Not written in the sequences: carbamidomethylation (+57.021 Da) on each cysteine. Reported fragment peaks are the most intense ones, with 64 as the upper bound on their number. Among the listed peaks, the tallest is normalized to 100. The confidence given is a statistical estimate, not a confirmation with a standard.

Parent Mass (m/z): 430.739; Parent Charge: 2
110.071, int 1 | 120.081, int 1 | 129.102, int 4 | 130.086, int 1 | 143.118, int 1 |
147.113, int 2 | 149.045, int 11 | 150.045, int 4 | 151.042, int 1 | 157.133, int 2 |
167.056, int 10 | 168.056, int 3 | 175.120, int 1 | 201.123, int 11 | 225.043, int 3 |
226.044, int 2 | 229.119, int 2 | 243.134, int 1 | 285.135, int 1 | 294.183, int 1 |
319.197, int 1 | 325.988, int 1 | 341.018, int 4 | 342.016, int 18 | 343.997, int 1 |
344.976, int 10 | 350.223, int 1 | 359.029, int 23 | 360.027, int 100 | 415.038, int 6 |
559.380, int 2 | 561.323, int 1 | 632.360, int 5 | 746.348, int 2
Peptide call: DLAIETAK
Estimated confidence: highly likely
PTMs: none
Elemental formula: C37H65N9O14
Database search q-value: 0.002
Annotation:
110.071, int 1 (?) | 120.081, int 1 (?) | 129.102, int 4 (y1-18) | 130.086, int 1 (y1-17) | 143.118, int 1 (?) |
147.113, int 2 (y1) | 149.045, int 11 (?) | 150.045, int 4 (?) | 151.042, int 1 (?) | 157.133, int 2 (?) |
167.056, int 10 (?) | 168.056, int 3 (?) | 175.120, int 1 (?) | 201.123, int 11 (a2) | 225.043, int 3 (?) |
226.044, int 2 (?) | 229.119, int 2 (b2) | 243.134, int 1 (?) | 285.135, int 1 (?) | 294.183, int 1 (?) |
319.197, int 1 (y3) | 325.988, int 1 (?) | 341.018, int 4 (?) | 342.016, int 18 (?) | 343.997, int 1 (?) |
344.976, int 10 (?) | 350.223, int 1 (?) | 359.029, int 23 (?) | 360.027, int 100 (?) | 415.038, int 6 (?) |
559.380, int 2 (?) | 561.323, int 1 (y5) | 632.360, int 5 (y6) | 746.348, int 2 (?)

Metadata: The digest was prepared with trypsin. Acquisition was done on Orbitrap Fusion. Processing: isotope clusters collapsed and converted to charge 1; other peaks left as measured.